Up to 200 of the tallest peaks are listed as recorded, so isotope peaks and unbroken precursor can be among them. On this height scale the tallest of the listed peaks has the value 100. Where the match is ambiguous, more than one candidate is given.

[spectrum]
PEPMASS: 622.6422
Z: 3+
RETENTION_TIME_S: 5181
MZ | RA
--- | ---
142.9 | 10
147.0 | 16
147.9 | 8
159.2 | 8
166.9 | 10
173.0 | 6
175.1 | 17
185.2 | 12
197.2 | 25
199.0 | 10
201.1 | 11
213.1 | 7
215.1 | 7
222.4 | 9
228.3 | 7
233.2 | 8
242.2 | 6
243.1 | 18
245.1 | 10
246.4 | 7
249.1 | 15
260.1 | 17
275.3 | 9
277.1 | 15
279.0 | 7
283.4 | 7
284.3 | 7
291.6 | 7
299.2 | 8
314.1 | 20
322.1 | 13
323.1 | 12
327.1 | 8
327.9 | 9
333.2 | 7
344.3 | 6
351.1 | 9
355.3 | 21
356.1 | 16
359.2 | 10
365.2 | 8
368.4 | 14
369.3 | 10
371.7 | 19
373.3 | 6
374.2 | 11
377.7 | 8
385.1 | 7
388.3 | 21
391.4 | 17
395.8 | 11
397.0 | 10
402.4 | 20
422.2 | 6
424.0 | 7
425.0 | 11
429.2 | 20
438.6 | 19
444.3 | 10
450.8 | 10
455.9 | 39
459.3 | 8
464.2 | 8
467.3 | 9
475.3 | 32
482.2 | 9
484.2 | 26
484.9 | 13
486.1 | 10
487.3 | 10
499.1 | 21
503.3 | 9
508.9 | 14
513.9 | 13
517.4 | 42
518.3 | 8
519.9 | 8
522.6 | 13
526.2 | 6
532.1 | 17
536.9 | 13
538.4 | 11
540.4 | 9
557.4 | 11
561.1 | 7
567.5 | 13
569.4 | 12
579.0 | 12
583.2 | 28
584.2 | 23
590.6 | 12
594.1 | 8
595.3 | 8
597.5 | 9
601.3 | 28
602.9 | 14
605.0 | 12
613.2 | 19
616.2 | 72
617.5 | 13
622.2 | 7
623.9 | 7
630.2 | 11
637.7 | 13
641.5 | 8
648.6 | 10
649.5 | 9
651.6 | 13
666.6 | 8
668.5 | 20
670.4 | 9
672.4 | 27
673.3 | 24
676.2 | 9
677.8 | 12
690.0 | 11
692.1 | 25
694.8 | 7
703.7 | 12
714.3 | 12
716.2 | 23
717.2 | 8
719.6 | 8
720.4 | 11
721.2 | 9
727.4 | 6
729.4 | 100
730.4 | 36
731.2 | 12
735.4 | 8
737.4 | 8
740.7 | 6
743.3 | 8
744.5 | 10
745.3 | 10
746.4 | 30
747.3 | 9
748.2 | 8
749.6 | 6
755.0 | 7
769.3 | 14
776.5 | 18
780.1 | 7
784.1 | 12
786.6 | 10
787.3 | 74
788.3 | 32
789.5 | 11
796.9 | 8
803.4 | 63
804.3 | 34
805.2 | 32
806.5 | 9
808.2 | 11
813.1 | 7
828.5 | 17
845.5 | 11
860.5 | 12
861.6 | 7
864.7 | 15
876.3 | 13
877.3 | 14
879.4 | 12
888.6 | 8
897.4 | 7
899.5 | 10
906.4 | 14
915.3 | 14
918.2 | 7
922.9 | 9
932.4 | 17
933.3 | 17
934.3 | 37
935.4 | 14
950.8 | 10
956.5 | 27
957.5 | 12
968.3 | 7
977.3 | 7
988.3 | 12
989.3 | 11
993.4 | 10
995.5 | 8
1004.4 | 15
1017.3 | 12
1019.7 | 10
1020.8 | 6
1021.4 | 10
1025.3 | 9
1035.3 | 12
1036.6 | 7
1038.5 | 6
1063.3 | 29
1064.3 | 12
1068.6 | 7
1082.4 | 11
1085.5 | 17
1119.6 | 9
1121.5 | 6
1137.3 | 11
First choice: DTRLDDAFEMANQVLK, 99%
Modified residues: none
Error: +3.1 ppm
Protein: Cell division protein FtsZ (ftsZ, D6GRV7)
Residues: 177-192
Organism: Filifactor alocis
Assignments: y1 = 147.0, y2 = 260.1, y3 = 359.2, y4 = 487.3, y5 = 601.3, y6 = 672.4, y7 = 803.4, y8 = 932.4, y9++ = 540.4, b3 = 373.3, b6 = 716.2, b7 = 787.3, b8 = 934.3, b9 = 1063.3, b15++ = 860.5, b7-H2O = 769.3, b6 iso1 = 717.2, b7 iso1 = 788.3, y7 iso1 = 804.3, b8 iso1 = 935.4, b9 iso1 = 1064.3

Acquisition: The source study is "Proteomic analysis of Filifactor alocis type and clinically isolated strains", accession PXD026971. The sample was prepared from Filifactor alocis. Experimental condition: material: cells; medium: fastidious anaerobe agar; time: 3 days; extract: tryptic digest (PreOmics iST). The protein sample was treated with trypsin for digestion. The instrument in this experiment was Orbitrap Fusion; ions were fragmented by HCD. The fragment scans are low resolution (about ±0.5 m/z).